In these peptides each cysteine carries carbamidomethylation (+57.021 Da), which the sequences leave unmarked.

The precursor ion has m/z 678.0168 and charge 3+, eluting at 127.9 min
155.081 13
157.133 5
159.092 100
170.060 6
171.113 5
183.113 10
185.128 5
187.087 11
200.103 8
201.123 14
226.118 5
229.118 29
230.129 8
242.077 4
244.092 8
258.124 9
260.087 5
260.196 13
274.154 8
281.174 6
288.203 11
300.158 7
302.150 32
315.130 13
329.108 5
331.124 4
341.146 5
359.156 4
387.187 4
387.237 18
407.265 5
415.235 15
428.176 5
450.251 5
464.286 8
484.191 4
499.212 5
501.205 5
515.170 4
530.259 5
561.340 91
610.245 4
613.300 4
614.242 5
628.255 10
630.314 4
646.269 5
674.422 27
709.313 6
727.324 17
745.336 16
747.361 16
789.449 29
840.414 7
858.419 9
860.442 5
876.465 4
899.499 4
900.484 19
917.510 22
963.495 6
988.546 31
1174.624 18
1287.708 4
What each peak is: 155.081 (internal PG), 159.092 (imm. W), 200.103 (internal AQ), 201.123 (a2), 229.118 (b2), 230.129 (internal WA-CO), 242.077 (internal SDG-H2O), 244.092 (internal QD), 258.124 (internal WA), 260.087 (internal SDG), 260.196 (y2), 281.174 (y5++), 300.158 (b3), 302.150 (internal PGF), 315.130 (internal AQD), 331.124 (internal ASDG), 359.156 (internal DGSV), 387.187 (b4), 407.265 (y3), 415.235 (internal LPGF), 450.251 (y8-H2O++), 464.286 (y4), 501.205 (internal WAQD), 561.340 (y5), 628.255 (b7-H2O), 646.269 (b7), 674.422 (y6), 727.324 (b8-H2O), 745.336 (b8), 789.449 (y7), 840.414 (b9-H2O), 858.419 (b9), 899.499 (y8-H2O), 900.484 (y8-NH3), 917.510 (y8), 988.546 (y9), 1174.624 (y10), 1287.708 (y11)
Proposed sequence: LDASDGSVIWAQDLPGFIK (confidence 99%)
Chemical formula: C93H142N22O29; Theoretical neutral mass: 2031.0313 Da; Protein: PQQ enzyme repeat family protein (SPO2329, Q5LR03); Location: 332-350; Species: Ruegeria pomeroyi; Precursor neutral mass: 2031.029 Da

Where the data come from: Species listed for the study: Alteromonas macleodii and Ruegeria pomeroyi DSS-3. Conditions of this sample: strain: DSS-3; material: cells; medium: acetate. Digest: trypsin. Acquisition instrument: Orbitrap Fusion.